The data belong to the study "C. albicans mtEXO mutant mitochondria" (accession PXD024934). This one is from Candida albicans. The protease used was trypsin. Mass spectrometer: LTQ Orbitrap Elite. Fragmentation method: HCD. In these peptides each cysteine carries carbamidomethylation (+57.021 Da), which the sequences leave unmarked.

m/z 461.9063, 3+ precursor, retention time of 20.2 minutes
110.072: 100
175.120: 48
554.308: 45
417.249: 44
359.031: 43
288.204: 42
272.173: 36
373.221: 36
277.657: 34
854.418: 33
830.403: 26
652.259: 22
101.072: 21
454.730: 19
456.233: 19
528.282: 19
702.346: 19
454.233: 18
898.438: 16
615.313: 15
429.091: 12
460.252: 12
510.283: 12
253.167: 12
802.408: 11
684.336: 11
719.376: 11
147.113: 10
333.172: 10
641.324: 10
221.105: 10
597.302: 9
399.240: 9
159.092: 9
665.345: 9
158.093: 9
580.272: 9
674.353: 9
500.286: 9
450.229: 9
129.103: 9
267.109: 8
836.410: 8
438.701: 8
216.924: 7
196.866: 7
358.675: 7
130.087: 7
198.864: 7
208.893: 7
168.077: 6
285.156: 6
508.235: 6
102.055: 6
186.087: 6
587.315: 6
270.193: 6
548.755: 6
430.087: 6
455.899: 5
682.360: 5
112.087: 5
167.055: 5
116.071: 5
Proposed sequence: IREESSQHELR
Estimated probability: 99%
Next best: nothing close
Mods: none
Elemental formula: C56H94N20O21
Calculated monoisotopic mass: 1382.6902 Da
Matched intensity: 57%
Cleavages seen: 9 of 10
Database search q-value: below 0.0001
Precursor neutral mass: 1382.697 Da
What each peak is: 101.072 (Imm-Q) | 102.055 (Imm-E) | 110.072 (Imm-H) | 112.087 (Imm-R-NH3) | 158.093 (y1-NH3) | 175.120 (y1) | 253.167 (b2-NH3) | 267.109 (int HE) | 270.193 (b2) | 277.657 (y4(2+)) | 288.204 (y2) | 333.172 (y5-NH3(2+)) | 399.240 (b3) | 417.249 (y3) | 455.899 (precursor-H2O(3+)) | 456.233 (precursor-NH3(3+)) | 500.286 (a4) | 528.282 (b4) | 548.755 (b9(2+)) | 554.308 (y4) | 587.315 (a5) | 597.302 (b5-H2O) | 615.313 (b5) | 665.345 (y5-NH3) | 674.353 (a6) | 682.360 (y5) | 684.336 (b6-H2O) | 702.346 (b6) | 802.408 (a7) | 830.403 (b7)